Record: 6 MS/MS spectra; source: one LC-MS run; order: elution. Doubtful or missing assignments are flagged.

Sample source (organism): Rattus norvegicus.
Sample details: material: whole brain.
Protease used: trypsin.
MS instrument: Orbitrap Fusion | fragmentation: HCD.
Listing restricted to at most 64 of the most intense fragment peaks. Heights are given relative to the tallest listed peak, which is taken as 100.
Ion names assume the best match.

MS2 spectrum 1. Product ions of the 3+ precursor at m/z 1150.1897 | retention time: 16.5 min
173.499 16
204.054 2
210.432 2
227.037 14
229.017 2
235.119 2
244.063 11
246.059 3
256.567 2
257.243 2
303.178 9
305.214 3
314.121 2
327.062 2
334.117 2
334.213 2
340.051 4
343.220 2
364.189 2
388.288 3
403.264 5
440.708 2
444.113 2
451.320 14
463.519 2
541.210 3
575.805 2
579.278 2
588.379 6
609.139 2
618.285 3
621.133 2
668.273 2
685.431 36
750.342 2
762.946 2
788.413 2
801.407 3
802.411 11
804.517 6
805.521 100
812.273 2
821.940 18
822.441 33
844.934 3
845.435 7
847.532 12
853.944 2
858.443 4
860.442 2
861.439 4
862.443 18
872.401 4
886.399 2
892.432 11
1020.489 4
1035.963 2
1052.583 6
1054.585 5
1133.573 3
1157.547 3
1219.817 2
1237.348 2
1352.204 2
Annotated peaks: y3 (685.431) | y1 (451.320) | b6 (892.432) | y2 (588.379) | b7 (1020.489) | tag ion (305.214) | b8 (1157.547) | b18(2+) (886.399) | b8(2+) (579.278) | b23(2+) (1035.963) | b14(2+) (750.342) | y3(2+) (343.220)
Matches:
* (tmtpro)-TENAGDQHGGGGGGGSGAAGGGGGENYDDPHK(tmtpro) [fairly high]
Source protein: Heterogeneous nuclear ribonucleoprotein L (Hnrnpl, F1LQ48)

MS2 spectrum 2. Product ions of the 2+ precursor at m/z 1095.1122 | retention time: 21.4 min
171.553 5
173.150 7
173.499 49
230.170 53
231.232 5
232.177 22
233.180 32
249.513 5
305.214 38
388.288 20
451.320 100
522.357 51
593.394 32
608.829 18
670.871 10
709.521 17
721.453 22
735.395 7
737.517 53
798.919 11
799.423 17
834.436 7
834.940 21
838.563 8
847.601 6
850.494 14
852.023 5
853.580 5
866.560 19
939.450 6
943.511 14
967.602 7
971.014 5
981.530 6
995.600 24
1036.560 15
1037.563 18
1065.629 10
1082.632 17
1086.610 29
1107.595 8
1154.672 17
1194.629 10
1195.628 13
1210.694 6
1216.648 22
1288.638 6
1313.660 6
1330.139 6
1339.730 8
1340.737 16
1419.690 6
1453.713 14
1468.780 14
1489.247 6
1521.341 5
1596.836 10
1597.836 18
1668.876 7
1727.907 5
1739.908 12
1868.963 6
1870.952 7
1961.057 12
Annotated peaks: y1 (451.320) | b1 (737.517) | y2 (522.357) | tag ion (305.214) | y3 (593.394) | parent-NH3(2+) (1086.610) | b3 (995.600) | y4 (721.453) | b2 (866.560) | b9 isotope (1597.836) | y7 isotope (1037.563) | a1 (709.521) | b9(2+) isotope (799.423) | b4 (1082.632) | y7 (1036.560) | y5 (850.494) | b8 (1468.780) | y9 isotope (1195.628) | b9(2+) (798.919) | y9 (1194.629) | b9 (1596.836) | y8 (1107.595) | a2 (838.563) | b7 (1339.730) | a3 (967.602) | b10(2+) (834.436) | b6 (1210.694)
Matches:
* (tmtpro)-K(tmtpro)EESAGEEQAAK(tmtpro) [high]
Source protein: Neurofilament light polypeptide (Nefl, P19527)

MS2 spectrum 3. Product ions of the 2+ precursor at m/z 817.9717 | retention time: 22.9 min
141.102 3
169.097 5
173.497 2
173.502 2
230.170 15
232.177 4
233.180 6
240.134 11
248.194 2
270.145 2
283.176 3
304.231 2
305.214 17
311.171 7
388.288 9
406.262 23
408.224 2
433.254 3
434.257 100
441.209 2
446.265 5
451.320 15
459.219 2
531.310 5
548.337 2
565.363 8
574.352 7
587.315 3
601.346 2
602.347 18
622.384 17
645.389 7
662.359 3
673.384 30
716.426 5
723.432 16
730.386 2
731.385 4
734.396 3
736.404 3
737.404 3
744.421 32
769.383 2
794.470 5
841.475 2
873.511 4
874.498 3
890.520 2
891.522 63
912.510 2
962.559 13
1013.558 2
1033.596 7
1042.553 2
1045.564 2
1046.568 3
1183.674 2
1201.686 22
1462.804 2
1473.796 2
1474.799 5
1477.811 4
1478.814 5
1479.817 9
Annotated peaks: b1 (434.257) | y6 (891.522) | b5 (744.421) | b4 (673.384) | a1 (406.262) | y10 (1201.686) | b3 (602.347) | tag ion (305.214) | y3 (622.384) | y4 (723.432) | y1 (451.320) | y7 (962.559) | internal-PAA (240.134) | y2 (565.363) | internal-PAAA (311.171) | a3 (574.352) | y8 (1033.596) | a4 (645.389) | y6(2+) (446.265) | a5 (716.426) | y5 (794.470) | b2 (531.310) | internal-PA (169.097) | y6-H2O (873.511) | y6-NH3 (874.498) | internal-PA-CO (141.102) | b7 (912.510) | internal-PAT (270.145) | internal-PATGN (441.209) | y10-H2O (1183.674) | internal-PAAAP (408.224) | b6 (841.475) | b8 (1013.558) | y10(2+) (601.346) | y2-NH3 (548.337)
Matches:
* (tmtpro)-EPAAAPATGNK(tmtpro) [high]
Source protein: 2-oxoglutarate dehydrogenase-like, mitochondrial (Ogdhl, D3ZQD3)

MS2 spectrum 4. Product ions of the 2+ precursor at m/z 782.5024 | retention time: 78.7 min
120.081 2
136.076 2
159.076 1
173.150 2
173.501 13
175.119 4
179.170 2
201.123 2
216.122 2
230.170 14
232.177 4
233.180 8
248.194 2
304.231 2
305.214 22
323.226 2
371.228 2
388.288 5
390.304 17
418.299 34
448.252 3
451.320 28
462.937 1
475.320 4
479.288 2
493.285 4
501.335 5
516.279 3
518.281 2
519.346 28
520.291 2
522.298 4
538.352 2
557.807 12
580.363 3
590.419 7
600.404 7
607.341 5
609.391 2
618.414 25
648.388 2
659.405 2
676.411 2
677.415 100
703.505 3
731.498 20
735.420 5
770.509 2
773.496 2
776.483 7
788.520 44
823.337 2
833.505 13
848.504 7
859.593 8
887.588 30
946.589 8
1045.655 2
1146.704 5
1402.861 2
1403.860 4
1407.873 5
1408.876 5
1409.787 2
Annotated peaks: y3 (677.415) | b1 (418.299) | y1 (451.320) | b3 (618.414) | tag ion (305.214) | b4 (731.498) | a1 (390.304) | b3-H2O (600.404) | a3 (590.419) | y2 (580.363) | a4 (703.505) | parent-H2O(2+) (773.496) | internal-IS (201.123) | y3-H2O (659.405)
Matches:
* (tmtpro)-LISLRPEK(tmtpro) [medium]

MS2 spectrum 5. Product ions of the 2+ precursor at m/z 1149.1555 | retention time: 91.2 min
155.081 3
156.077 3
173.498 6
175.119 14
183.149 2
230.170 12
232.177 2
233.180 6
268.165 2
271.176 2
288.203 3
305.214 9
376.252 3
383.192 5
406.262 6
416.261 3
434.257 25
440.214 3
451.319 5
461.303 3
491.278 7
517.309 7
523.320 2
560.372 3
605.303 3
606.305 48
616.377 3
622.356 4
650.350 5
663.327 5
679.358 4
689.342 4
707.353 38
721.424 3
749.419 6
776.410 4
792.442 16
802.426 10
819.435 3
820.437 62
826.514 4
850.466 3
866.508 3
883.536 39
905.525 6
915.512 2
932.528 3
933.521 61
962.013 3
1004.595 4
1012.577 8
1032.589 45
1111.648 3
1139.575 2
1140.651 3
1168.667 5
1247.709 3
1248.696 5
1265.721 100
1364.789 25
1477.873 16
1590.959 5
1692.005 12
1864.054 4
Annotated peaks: y12 (1265.721) | b5 (820.437) | b6 (933.521) | b3 (606.305) | b7 (1032.589) | y8 (883.536) | b4 (707.353) | b1 (434.257) | y13 (1364.789) | a5 (792.442) | y14 (1477.873) | y1 (175.119) | y16 (1692.005) | b5-H2O (802.426) | tag ion (305.214) | y9 (1012.577) | b2 (491.278) | y4 (517.309) | a1 (406.262) | a6 (905.525) | y12-NH3 (1248.696) | internal-PGVE (383.192) | y11 (1168.667) | y15 (1590.959) | b4-H2O (689.342) | a4 (679.358) | y7 (826.514) | y18 (1864.054) | a7 (1004.595) | parent-NH3(2+) (1140.651) | internal-PGVEG (440.214) | y8-NH3 (866.508) | y18(2+) (932.528) | y3 (416.261) | y10 (1111.648) | y12-H2O (1247.709) | internal-PG (155.081) | y5 (616.377) | y2 (288.203) | b6-H2O (915.512) | y2-NH3 (271.176) | internal-GPI (268.165)
Matches:
* (tmtpro)-EGDTIIVPGVEGPIVTQIR [high]

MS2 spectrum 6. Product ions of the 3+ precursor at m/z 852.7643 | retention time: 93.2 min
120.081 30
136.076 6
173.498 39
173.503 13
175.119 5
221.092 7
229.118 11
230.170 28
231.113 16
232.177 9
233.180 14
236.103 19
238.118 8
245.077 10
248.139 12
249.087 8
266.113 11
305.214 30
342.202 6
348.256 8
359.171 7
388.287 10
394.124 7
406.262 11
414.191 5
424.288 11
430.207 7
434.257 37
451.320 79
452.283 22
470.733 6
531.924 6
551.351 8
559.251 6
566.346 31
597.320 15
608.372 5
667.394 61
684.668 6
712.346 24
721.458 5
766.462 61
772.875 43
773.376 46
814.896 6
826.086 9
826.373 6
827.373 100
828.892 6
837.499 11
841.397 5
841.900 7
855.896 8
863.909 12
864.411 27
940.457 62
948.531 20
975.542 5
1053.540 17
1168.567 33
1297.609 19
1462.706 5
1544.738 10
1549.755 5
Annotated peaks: b4 (827.373) | y1 (451.320) | b5 (940.457) | y3 (667.394) | y4 (766.462) | b1 (434.257) | b7 (1168.567) | y2 (566.346) | imm F (120.081) | tag ion (305.214) | b3 (712.346) | y6-NH3 (948.531) | b8 (1297.609) | b6 (1053.540) | b2 (597.320) | internal-DL (229.118) | y5 (837.499) | a1 (406.262) | internal-DE (245.077) | internal-YDD (394.124) | imm Y (136.076) | internal-DLL (342.202)
Matches:
* (tmtpro)-EYDDLLDEFM(ox)QAVTDK(tmtpro) [fairly high]